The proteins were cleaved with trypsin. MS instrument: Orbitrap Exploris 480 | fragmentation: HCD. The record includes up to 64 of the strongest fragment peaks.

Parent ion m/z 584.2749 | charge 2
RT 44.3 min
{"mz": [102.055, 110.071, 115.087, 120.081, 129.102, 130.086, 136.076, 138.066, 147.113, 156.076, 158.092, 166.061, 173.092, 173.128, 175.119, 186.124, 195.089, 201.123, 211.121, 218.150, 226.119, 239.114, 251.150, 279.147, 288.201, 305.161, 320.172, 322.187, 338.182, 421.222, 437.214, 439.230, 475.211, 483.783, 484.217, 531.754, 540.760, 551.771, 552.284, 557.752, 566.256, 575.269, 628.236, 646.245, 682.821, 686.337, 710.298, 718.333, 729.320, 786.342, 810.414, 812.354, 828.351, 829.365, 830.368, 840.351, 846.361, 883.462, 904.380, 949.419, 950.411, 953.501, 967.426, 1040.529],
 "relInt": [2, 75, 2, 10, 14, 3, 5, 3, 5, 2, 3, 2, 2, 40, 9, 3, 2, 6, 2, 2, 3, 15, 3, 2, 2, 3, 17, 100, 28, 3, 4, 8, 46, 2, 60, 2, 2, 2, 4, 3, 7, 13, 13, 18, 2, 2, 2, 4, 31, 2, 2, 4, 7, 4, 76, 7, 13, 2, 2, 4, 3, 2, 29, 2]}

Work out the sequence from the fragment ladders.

The precursor appears at m/z 584.2749 with charge 2+; its neutral mass is 1166.535 Da.

y ladder as read from the C-terminus, with water plus a proton (19.018) as the base:
y1 175.119: +156.101 = R
y2 322.187: +147.068 = F
y3 437.214: +115.027 = D
y4 566.256: +129.042 = E
y5 729.320: +163.064 = Y
y6 830.368: +101.048 = T
y7 967.426: +137.058 = H
Last y -> MH+ (whole peptide): 200.12 = possibly L/I + S, or T + V (order not shown)

b series | from N-terminus | start H+ (1.007):
b2 201.123: +200.116 = possibly L/I + S, or T + V (order not shown)
b3 338.182: +137.059 = H
b4 439.230: +101.048 = T
b 846.361: +407.131 = a stretch of undetermined residues
Last b -> MH+ - H2O (whole peptide): 303.17 = possibly F + R (order not shown)

What the steps support is (200.116 Da)HTYEDFR; they leave the rest open.

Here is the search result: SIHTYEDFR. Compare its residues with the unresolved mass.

SI weighs 200.116, for the gap of 200.116.
Total: 1166.536 Da calculated, 1166.535 Da from the precursor.

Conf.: 0.99
Interpreted peaks:
immonium E: 102.055
immonium H: 110.071
immonium F: 120.081
immonium Y: 136.076
y1-NH3: 158.092
a2: 173.128
y1: 175.119
b2: 201.123
internal HT-CO: 211.121
internal HT: 239.114
internal IH: 251.150
y2-NH3: 305.161
b3-H2O: 320.172
y2: 322.187
b3: 338.182
b4-H2O: 421.222
y3: 437.214
b4: 439.230
y7-H2O 2+: 475.211
y7 2+: 484.217
y8-H2O 2+: 531.754
y8 2+: 540.760
y4: 566.256
precursor-H2O 2+: 575.269
y5: 729.320
y6-H2O: 812.354
b7-H2O: 828.351
y6: 830.368
b7: 846.361
y7-H2O: 949.419
y7: 967.426